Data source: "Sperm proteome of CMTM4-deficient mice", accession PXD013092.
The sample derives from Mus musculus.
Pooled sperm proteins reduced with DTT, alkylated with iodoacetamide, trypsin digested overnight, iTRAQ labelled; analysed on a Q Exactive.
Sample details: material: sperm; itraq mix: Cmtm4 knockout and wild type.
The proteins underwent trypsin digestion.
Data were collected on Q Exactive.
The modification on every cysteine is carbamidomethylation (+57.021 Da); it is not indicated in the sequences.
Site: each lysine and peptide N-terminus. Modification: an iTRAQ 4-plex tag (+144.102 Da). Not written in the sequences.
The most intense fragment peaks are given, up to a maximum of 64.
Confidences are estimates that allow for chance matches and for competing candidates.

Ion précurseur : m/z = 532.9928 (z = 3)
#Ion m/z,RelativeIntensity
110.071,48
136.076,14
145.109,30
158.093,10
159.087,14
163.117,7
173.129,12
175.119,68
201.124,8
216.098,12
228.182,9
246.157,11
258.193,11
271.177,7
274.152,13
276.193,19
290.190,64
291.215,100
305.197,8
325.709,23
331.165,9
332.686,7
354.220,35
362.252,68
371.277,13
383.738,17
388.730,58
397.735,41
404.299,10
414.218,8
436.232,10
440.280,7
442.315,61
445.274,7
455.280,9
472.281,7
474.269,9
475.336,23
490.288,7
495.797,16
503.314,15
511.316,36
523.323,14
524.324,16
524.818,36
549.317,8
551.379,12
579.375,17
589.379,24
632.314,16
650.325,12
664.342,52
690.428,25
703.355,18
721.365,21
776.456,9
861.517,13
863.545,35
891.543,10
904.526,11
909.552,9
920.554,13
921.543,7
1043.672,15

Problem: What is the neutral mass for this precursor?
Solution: (m/z − 1.00728) × 3 = 1595.957 Da.

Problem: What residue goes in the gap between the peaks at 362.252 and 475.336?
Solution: Peak-to-peak difference 113.084; matches leucine or isoleucine (L/I), residue mass 113.084.

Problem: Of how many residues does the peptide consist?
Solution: It has 13 residues.

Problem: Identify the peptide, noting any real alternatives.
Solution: {"LIAHAGSLTNLAK": 0.99}

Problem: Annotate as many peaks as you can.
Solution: imm H = 110.071; tag ion = 145.109; SL-CO internal = 173.129; SL internal = 201.124; TN internal = 216.098; b1+ = 258.193; b4++ = 290.190; y1+ = 291.215; b5++ = 325.709; b6++ = 354.220; y2+ = 362.252; b2+ = 371.277; b7-H2O++ = 388.730; b7++ = 397.735; b3+ = 442.315; b8-H2O++ = 445.274; y3+ = 475.336; b9-H2O++ = 495.797; a4+ = 551.379; b4+ = 579.375; y4+ = 589.379; y5+ = 690.428; b7-H2O+ = 776.456

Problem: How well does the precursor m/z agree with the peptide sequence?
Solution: From the calculated m/z, 532.9940, an error of -2.3 ppm follows.

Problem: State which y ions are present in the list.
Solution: y1, y2, y3, y4 and y5.

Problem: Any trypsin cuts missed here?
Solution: There are none.

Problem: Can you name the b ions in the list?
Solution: b1, b2, b3, b4, b5, b6 and b7.